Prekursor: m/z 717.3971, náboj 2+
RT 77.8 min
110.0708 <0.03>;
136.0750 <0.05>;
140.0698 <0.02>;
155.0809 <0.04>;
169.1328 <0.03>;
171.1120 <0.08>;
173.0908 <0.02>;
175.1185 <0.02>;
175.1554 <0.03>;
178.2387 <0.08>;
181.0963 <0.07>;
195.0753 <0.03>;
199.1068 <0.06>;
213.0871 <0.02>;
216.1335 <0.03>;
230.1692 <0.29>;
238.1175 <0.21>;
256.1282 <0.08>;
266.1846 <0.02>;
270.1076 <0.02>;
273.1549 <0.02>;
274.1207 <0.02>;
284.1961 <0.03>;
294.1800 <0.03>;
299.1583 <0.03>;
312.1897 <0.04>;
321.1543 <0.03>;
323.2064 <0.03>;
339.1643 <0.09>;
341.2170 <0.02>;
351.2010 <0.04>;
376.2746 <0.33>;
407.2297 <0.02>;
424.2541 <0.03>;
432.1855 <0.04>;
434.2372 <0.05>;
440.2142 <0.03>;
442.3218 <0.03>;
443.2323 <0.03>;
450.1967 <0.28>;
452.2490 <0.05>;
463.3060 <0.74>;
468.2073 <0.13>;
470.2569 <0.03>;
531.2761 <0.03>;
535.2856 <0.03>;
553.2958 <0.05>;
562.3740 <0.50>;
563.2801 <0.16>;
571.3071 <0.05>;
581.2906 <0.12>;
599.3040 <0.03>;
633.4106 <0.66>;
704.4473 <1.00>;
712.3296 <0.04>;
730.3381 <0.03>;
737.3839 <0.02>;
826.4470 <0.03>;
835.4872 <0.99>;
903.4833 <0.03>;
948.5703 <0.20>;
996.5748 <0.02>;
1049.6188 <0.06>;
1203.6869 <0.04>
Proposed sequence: ETGPTLMAAVSK[+229.1629], very strong
Elemental formula: C59[13C]4H109N14[15N]O20S
Theoretical neutral mass: 1432.7799 Da
Error: -0.1 ppm
Cleavages seen: 9 of 11
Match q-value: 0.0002
Protein: Fatty acid synthase (FASN, A0ABI7YDG3)
Species: Felis catus
Neutral mass: 1432.780 Da
Residues the ladder does not order: E1-T2, G3-P4
Assigned peaks: int(GP) at 155.0809; int(AV) at 171.1120; int(PT-18) at 181.0963; int(PT) at 199.1068; b2-18 at 213.0871; whole tag at 230.1692; int(TGP-18) at 238.1175; int(TGP) at 256.1282; b3-18 at 270.1076; int(MAA) at 274.1207; int(PTL-18) at 294.1800; int(PTL) at 312.1897; y1 at 376.2746; int(PTLM) at 443.2323; y2 at 463.3060; b5-18 at 468.2073; y3 at 562.3740; a6 at 571.3071; b6-18 at 581.2906; b6 at 599.3040; y4 at 633.4106; y5 at 704.4473; b7-18 at 712.3296; b7 at 730.3381; y6 at 835.4872; y7 at 948.5703; y8 at 1049.6188; y10 at 1203.6869

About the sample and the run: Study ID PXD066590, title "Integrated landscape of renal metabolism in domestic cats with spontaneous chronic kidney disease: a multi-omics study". Taxonomy: Felis catus. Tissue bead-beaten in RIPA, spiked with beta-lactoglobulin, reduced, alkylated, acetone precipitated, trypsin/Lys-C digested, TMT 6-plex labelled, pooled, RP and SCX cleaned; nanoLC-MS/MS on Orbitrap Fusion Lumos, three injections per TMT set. The sample: material: kidney cortex. Enzymatic digestion was performed using trypsin. Instrument: Orbitrap Fusion Lumos.